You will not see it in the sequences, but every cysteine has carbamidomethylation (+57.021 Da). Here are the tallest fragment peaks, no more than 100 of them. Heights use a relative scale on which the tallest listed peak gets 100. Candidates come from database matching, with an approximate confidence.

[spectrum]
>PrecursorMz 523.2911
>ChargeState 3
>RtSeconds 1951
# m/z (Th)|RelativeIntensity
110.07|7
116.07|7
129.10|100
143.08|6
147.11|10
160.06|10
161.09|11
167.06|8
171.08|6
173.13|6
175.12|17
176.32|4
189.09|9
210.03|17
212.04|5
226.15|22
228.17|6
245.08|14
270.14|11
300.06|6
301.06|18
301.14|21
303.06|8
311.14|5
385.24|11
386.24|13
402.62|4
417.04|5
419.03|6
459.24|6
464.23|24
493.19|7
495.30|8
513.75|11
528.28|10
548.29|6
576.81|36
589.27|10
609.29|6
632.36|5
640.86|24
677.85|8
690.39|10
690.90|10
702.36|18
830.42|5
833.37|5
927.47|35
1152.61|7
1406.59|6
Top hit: STVKPKPQLSH[Oxidation]SSR
Estimated probability: 70%
Other candidates: something else (confidence 30%)
Precursor neutral mass: 1566.851 Da
Matched peaks: y1+ 175.12; y5+ 589.27; y6+ 702.36; y7+ 830.42; y8+ 927.47; y8++ 464.23; y9++ 528.28; y10+ 1152.61; y10++ 576.81; y11++ 640.86; y12++ 690.39; b2+ 189.09; b2-H2O+ 171.08; b3-H2O+ 270.14; a2+ 161.09; H immonium 110.07; y12++ 13C 690.90

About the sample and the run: Organisms in this study: Homo sapiens and Mus musculus. Protein cleavage by trypsin. Instrument = Q Exactive.